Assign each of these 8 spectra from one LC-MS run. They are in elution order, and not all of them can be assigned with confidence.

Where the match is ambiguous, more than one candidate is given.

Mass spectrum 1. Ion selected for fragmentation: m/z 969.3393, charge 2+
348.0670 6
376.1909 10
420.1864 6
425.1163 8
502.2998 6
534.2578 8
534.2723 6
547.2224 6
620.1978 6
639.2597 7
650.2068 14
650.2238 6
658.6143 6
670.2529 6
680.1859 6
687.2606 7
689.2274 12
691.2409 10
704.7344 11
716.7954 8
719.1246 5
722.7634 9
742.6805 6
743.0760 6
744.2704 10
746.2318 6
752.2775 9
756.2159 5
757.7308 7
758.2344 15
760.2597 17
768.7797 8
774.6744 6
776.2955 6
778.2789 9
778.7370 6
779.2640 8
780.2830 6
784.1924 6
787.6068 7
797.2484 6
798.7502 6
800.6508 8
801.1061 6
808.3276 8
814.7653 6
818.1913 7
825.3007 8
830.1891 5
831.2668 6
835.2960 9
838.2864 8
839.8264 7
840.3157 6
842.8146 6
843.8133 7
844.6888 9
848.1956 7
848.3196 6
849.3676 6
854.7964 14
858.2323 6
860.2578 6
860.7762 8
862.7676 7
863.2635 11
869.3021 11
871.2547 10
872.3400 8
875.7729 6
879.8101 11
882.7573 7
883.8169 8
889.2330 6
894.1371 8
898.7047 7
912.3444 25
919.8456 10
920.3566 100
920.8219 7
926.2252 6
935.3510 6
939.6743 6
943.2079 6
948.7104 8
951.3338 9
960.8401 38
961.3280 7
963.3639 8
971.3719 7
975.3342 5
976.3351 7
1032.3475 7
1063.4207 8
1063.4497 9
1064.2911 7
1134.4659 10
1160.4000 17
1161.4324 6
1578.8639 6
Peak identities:
376.1909: y4
534.2578: y6
808.3276: y8
975.3342: y9
1160.4000: y12
825.3007: y18++
650.2238: b8
778.2789: b10
835.2960: b11
963.3639: b13
639.2597: y15-H3PO4++
776.2955: y18-H3PO4++
848.3196: y20-H3PO4++
689.2274: b9-H2O
760.2597: b10-H2O
920.3566: precursor-H3PO4++
960.8401: precursor-NH3++
Proposed sequence: SGGSGGC[Carbamidomethyl]SGAGGAS[Phospho]NC[Carbamidomethyl]GTGSGR, very likely, 85% or other, long shot, 15%
Observed mass: 1936.664 Da

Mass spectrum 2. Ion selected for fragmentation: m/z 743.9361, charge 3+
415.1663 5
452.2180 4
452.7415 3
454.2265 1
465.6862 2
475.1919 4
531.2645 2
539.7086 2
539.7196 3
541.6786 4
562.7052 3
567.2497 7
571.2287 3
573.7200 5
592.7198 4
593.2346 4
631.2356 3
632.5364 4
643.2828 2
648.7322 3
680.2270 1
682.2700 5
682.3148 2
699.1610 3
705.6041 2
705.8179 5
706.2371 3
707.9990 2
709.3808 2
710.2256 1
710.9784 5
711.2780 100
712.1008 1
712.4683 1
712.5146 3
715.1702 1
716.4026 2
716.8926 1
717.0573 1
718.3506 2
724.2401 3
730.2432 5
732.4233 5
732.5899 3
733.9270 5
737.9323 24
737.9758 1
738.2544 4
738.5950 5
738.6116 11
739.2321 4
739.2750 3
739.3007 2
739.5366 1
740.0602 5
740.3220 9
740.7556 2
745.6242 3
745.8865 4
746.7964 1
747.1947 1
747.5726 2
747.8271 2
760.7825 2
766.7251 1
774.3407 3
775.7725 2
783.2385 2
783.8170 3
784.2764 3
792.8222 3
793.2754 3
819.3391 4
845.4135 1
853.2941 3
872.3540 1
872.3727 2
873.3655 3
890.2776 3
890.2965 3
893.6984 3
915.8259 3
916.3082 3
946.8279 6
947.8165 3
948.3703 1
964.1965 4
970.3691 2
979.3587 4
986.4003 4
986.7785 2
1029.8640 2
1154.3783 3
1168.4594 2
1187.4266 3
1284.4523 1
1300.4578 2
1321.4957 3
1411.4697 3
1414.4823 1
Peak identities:
452.2180: y4
567.2497: y5
682.2700: y6
819.3391: y7
948.3703: y8
680.2270: y11++
915.8259: y15++
986.4003: b8
1411.4697: b11
706.2371: b11++
946.8279: b16++
465.6862: y8-H2O++
573.7200: y10-H3PO4++
631.2356: y11-H3PO4++
739.3007: b6-NH3
979.3587: b17-H3PO4++
711.2780: precursor-H3PO4+++
737.9323: precursor-H2O+++
738.2544: precursor-NH3+++
738.5950: precursor-NH3+++ 13C
Proposed sequence: RQDNQNDDS[Phospho]EEHDDGGYR, near certain, 99%
Observed mass: 2228.786 Da

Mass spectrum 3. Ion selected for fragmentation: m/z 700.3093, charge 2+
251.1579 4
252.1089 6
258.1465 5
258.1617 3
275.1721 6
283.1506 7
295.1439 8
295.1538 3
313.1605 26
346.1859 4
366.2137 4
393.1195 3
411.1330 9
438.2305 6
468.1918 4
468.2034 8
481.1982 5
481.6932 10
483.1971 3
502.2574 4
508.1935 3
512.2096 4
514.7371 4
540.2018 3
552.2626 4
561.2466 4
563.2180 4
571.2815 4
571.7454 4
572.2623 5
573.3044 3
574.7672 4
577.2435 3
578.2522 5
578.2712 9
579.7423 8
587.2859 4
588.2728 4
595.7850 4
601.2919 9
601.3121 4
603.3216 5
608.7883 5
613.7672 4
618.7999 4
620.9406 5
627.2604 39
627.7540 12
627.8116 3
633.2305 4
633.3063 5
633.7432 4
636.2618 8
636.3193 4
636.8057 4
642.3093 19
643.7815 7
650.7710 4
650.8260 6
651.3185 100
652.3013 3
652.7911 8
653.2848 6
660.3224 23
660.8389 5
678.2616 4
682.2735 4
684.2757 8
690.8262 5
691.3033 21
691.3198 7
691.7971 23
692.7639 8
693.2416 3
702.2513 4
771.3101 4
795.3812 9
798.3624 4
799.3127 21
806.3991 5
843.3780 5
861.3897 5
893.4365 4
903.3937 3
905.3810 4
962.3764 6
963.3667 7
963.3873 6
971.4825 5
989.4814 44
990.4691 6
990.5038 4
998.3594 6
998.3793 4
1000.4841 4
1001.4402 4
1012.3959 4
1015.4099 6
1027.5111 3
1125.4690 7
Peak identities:
275.1721: y2
438.2305: y3
601.2919: y4
795.3812: y6
989.4814: y8
411.1330: b3
508.1935: b4
799.3127: b7
962.3764: b8
481.6932: b8++
1125.4690: b9
563.2180: b9++
627.2604: b10++
258.1465: y2-NH3
313.1605: b3-H3PO4
393.1195: b3-H2O
578.2712: b10-H3PO4++
651.3185: precursor-H3PO4++
691.3033: precursor-H2O++
691.7971: precursor-NH3++
963.3873: b8 13C
Proposed sequence: RSS[Phospho]PPGHYYQK, very likely, 90% or RS[Phospho]SPPGHYYQK, long shot, 5%
Observed mass: 1398.604 Da

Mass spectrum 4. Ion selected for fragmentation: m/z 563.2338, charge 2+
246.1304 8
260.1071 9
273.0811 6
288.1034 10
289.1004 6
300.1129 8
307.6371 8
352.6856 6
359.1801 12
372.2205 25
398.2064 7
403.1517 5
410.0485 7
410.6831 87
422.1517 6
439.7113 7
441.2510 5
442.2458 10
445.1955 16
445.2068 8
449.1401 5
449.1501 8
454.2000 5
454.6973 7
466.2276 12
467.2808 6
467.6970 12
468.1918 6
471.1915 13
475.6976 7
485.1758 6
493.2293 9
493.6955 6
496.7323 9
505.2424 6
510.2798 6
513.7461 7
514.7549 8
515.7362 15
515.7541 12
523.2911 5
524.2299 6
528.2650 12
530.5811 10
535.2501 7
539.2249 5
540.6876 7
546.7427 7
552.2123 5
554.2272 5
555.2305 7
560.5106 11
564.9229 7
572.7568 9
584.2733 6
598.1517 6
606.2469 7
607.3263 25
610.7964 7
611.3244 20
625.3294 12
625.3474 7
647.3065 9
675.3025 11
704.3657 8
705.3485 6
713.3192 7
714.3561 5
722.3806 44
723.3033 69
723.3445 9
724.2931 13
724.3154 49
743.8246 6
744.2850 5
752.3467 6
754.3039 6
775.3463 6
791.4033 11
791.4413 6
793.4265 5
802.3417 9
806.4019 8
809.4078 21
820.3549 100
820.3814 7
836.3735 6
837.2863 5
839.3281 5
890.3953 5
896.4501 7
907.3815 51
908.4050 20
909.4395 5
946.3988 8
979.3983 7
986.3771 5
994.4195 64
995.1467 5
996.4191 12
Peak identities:
372.2205: y3
539.2249: y4
723.3033: y6
820.3549: y7
410.6831: y7++
907.3815: y8
454.2000: y8++
994.4195: y9
441.2510: y4-H3PO4
528.2650: y5-H3PO4
625.3294: y6-H3PO4
722.3806: y7-H3PO4
802.3417: y7-H2O
809.4078: y8-H3PO4
445.1955: y8-H2O++
896.4501: y9-H3PO4
288.1034: b3-H2O
554.2272: precursor-H2O++
449.1401: internal PPSS[Phospho]
Proposed sequence: MSSPPSS[Phospho]PQK, very likely, 95%
Observed mass: 1124.453 Da

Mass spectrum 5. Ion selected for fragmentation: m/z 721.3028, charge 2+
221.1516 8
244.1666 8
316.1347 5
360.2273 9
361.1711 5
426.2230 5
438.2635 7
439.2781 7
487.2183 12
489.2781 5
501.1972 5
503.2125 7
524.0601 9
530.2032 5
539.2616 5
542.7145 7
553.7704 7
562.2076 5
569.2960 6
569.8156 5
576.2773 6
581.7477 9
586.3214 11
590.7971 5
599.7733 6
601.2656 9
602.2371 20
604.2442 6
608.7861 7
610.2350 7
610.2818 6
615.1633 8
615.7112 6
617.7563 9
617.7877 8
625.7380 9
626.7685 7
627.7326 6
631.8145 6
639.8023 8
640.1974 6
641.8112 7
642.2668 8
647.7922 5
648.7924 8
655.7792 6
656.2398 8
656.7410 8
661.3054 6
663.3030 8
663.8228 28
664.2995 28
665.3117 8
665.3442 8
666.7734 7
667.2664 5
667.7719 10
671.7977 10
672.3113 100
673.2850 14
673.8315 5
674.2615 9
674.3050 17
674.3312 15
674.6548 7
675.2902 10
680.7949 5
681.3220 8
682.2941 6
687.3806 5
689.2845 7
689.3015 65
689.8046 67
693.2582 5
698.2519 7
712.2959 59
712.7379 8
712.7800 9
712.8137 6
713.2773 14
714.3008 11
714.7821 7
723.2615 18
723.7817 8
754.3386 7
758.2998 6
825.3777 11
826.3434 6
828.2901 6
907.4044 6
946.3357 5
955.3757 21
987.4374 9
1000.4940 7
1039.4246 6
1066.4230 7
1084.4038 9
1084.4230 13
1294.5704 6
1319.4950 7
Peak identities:
360.2273: y3
489.2781: y4
586.3214: y5
955.3757: y8
1084.4230: y9
542.7145: y9++
1294.5704: y11
647.7922: y11++
487.2183: b4
602.2371: b5
689.2845: b6
569.2960: y5-NH3
1066.4230: y9-H2O
758.2998: b7-H3PO4
625.7380: b11-NH3++
672.3113: precursor-H3PO4++
689.3015: precursor-CH4SO++
712.2959: precursor-H2O++
712.7800: precursor-NH3++
689.8046: precursor-CH4SO++ 13C
713.2773: precursor-NH3++ 13C
Proposed sequence: M[Oxidation]PIEDSS[Phospho]PEKGR, very likely, 85% or M[Oxidation]PIEDS[Phospho]SPEKGR, long shot, 10%
Observed mass: 1440.591 Da

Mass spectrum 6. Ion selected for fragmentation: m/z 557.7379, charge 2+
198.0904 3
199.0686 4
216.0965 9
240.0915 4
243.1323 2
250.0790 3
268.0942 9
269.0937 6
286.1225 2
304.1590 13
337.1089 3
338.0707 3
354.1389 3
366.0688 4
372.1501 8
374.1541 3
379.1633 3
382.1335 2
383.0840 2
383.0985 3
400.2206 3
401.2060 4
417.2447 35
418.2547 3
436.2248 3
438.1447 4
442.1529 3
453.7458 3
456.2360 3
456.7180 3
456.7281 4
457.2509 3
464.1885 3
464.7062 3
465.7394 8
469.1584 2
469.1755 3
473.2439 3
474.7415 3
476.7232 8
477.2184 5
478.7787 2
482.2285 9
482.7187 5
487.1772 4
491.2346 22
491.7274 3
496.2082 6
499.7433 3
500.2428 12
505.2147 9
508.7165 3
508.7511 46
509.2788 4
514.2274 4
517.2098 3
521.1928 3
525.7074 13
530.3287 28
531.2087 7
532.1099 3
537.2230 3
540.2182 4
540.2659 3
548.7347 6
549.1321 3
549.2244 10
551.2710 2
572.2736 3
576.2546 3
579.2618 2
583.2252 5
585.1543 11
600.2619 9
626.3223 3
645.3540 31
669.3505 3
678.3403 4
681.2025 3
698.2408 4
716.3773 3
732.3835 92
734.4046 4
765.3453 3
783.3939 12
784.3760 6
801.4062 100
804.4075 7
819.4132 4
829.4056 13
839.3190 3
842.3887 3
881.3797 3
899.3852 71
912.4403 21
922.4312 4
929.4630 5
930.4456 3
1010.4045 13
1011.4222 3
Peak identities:
304.1590: y2
417.2447: y3
530.3287: y4
645.3540: y5
732.3835: y6
899.3852: y7
514.2274: y8++
216.0965: b2
383.0985: b3
585.1543: b5
698.2408: b6
400.2206: y3-NH3
801.4062: y7-H3PO4
881.3797: y7-H2O
401.2060: y7-H3PO4++
929.4630: y8-H3PO4
1010.4045: y8-NH3
505.2147: y8-H2O++
198.0904: b2-H2O
199.0686: b2-NH3
366.0688: b3-NH3
372.1501: b4-H3PO4
487.1772: b5-H3PO4
600.2619: b6-H3PO4
681.2025: b6-NH3
842.3887: b8-H3PO4
508.7511: precursor-H3PO4++
548.7347: precursor-H2O++
549.2244: precursor-NH3++
243.1323: internal LE
Proposed sequence: SQS[Phospho]SDLLER, near certain, 99%
Observed mass: 1113.461 Da

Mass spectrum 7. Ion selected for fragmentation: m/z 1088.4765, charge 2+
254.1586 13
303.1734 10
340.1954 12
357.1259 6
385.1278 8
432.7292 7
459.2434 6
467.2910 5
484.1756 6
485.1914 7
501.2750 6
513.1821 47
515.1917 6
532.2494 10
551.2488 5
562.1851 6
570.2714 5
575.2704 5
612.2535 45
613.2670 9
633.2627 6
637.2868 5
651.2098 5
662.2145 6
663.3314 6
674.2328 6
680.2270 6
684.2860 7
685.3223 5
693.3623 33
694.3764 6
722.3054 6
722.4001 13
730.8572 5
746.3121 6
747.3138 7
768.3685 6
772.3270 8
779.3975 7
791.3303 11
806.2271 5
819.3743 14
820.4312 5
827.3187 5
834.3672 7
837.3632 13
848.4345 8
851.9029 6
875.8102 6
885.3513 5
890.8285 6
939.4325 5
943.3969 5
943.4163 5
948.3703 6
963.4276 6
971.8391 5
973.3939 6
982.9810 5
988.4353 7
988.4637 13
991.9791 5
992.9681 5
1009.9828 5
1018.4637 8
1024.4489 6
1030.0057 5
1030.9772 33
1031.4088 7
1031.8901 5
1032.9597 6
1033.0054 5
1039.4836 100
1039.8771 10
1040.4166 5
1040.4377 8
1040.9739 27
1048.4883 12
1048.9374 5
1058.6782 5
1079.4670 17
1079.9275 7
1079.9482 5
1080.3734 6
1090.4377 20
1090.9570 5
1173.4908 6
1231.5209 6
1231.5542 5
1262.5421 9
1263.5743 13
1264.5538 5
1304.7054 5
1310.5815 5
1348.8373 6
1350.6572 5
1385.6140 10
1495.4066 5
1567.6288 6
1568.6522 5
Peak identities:
303.1734: y3
746.3121: y7
988.4637: y9
1231.5209: y11
1385.6140: y13
254.1586: b2
791.3303: b7
684.2860: y13-H2O++
693.3623: b7-H3PO4
1039.4836: precursor-H3PO4++
1079.4670: precursor-H2O++
1079.9482: precursor-NH3++
Proposed sequence: RPLEAGS[Phospho]PGQDLEPAC[Carbamidomethyl]DGAR, very likely, 90%
Observed mass: 2174.938 Da

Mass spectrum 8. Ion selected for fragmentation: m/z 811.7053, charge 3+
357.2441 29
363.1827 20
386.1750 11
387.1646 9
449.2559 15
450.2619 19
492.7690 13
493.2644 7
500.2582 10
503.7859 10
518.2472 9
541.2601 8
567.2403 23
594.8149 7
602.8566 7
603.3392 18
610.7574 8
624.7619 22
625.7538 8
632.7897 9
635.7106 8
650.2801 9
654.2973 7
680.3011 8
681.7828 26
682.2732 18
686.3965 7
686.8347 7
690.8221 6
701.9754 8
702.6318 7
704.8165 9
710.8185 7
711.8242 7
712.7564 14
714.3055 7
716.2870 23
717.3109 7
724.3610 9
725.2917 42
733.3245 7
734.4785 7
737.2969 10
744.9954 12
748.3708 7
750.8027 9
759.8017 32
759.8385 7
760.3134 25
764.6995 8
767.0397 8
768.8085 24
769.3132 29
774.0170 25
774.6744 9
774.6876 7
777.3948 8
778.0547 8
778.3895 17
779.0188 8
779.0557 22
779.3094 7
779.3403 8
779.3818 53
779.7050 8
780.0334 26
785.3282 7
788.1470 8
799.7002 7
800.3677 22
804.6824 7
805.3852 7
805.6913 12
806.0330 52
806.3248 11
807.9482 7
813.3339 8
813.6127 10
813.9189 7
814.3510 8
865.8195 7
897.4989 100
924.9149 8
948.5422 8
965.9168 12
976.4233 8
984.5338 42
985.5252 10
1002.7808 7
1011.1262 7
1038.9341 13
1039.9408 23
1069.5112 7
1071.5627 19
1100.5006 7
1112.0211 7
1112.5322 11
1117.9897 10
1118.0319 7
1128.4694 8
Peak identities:
357.2441: y3
686.3965: y6
897.4989: y8
449.2559: y8++
984.5338: y9
492.7690: y9++
1071.5627: y10
774.0170: y20+++
724.3610: b6
567.2403: b9++
624.7619: b10++
681.7828: b11++
725.2917: b12++
768.8085: b13++
1038.9341: b18++
518.2472: b9-H3PO4++
632.7897: b11-H3PO4++
716.2870: b12-H2O++
759.8017: b13-H2O++
760.3134: b13-NH3++
965.9168: b17-NH3++
779.0557: precursor-H3PO4+++
805.6913: precursor-H2O+++
806.0330: precursor-NH3+++
541.2601: internal PNSLE
769.3132: b13++ 13C
Proposed sequence: ISEKEHS[Phospho]LEDNSSPNSLEPLK, likely, 80% or IS[Phospho]EKEHSLEDNSSPNSLEPLK, long shot, 10%
Observed mass: 2432.094 Da

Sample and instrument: Derived from Homo sapiens. Proteogenomic study of adenocarcinoma of the esophagogastric junction (AEG), profiling the proteome and phosphoproteome of tumor tissues and paired normal adjacent tissues from 103 untreated patients. Tumor versus normal differences and proteomic subtypes of tumors were examined. enzyme=trypsin. The spectra were recorded on autoflex.